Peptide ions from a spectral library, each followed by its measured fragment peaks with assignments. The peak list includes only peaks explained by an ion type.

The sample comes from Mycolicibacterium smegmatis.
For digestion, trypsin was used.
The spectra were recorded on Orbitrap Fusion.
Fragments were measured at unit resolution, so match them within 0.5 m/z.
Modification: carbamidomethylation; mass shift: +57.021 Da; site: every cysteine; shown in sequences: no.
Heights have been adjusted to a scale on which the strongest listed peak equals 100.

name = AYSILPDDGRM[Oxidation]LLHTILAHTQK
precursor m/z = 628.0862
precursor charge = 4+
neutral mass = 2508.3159
#m/z,intensidade,atribuição
136.14,100,imm Y
207.14,87,a2
235.12,23,b2
258.22,6,y2-NH3
304.13,10,b3-H2O
322.20,11,b3
376.22,8,y3
513.20,13,y4
584.34,13,y5
643.07,13,b17^3
654.95,35,y17^3
692.68,23,y18^3
697.48,12,y6
759.35,12,y20^3
810.52,7,y7
911.58,12,y8
933.20,6,y16^2
972.45,7,y17-H2O^2
981.76,39,y17^2
$$$$
Certainty: 0.99

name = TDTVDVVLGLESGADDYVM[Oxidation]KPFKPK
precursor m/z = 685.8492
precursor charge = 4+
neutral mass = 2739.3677
#m/z,intensidade,atribuição
120.25,41,imm F
129.14,58,y1-H2O
136.13,76,imm Y
217.13,53,b2
226.19,26,y2-H2O
244.22,100,y2
496.21,27,y8^2
532.33,27,b5
616.43,54,y5
631.43,47,b6
692.56,41,y11^2
712.40,31,b7-H2O
730.48,28,b7
756.58,50,y13^2
799.80,65,y14^2
864.59,60,y15^2
949.75,40,y17^2
$$$$
Certainty: 0.99

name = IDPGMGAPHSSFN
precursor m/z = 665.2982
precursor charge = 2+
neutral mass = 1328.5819
#m/z,intensidade,atribuição
133.03,40,y1
201.14,51,a2
229.17,35,b2
355.21,74,a4
454.30,26,y4
591.21,57,y5
656.14,37,prec-H2O^2
670.26,29,y6-H2O
688.20,100,y6
689.37,30,y6 13C
816.29,41,y8
947.26,27,y9
1004.52,51,y10
$$$$
Certainty: 0.99

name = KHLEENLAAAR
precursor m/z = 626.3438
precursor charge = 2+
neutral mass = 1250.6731
#m/z,intensidade,atribuição
175.14,88,y1
249.10,16,b2-NH3
251.14,18,y5^2
370.24,15,y4-H2O
388.23,22,y4
562.33,71,y10^2
617.45,33,prec-H2O^2
744.42,19,y7
751.32,59,b6
752.35,35,b6 13C
873.46,60,y8
986.62,100,y9
987.65,15,y9 13C
1123.55,88,y10
1124.55,21,y10 13C
$$$$
Certainty: 0.99